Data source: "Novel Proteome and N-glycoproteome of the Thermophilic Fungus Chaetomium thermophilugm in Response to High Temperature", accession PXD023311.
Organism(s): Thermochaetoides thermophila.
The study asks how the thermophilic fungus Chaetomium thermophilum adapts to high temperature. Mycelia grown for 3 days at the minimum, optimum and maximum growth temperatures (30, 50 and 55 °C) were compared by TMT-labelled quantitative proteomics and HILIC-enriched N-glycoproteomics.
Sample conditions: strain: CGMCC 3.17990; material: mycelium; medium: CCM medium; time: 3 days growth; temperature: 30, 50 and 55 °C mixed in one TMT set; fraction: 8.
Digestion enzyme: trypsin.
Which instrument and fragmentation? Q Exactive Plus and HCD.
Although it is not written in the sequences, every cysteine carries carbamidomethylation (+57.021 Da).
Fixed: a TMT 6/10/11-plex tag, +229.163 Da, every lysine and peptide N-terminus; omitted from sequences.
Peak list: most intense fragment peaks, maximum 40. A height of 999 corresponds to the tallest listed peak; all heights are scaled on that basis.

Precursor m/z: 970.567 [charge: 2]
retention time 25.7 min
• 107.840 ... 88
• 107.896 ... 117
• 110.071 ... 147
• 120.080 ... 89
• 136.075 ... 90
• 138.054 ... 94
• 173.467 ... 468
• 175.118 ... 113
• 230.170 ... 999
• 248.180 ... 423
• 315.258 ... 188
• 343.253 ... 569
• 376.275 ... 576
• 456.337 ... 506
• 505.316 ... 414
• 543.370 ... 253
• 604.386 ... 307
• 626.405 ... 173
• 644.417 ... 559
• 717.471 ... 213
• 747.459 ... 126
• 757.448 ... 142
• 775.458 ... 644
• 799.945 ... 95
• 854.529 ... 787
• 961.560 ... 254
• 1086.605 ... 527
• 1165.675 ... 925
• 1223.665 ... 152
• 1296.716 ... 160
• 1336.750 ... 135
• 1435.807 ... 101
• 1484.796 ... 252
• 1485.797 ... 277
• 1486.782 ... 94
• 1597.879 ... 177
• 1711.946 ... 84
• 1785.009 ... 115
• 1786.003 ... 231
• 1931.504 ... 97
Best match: LISTMPVDHLVEK
Probability: 99%
Alternative assignments: none found
PTMs: only the fixed ones
Theoretical neutral mass: 1939.1218 Da
Explained intensity: 81%
Cleavages seen: 10 of 12
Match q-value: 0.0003
Species: Chaetomium thermophilum
Order not shown by the fragments: P6-D8
Ions assigned: 110.071 -> imm H | 230.170 -> tag ion | 315.258 -> a_1+ | 343.253 -> b_1+ | 376.275 -> y_1+ | 456.337 -> b_2+ | 505.316 -> y_2+ | 543.370 -> b_3+ | 604.386 -> y_3+ | 626.405 -> b_4-H2O+ | 644.417 -> b_4+ | 717.471 -> y_4+ | 747.459 -> a_5+ | 757.448 -> b_5-H2O+ | 775.458 -> b_5+ | 854.529 -> y_5+ | 961.560 -> p-H2O++ | 1086.605 -> b_8+ | 1165.675 -> y_8+ | 1223.665 -> b_9+ | 1296.716 -> y_9+ | 1336.750 -> b_10+ | 1435.807 -> b_11+ | 1484.796 -> y_11+ | 1485.797 -> y_11+ isotope | 1597.879 -> y_12+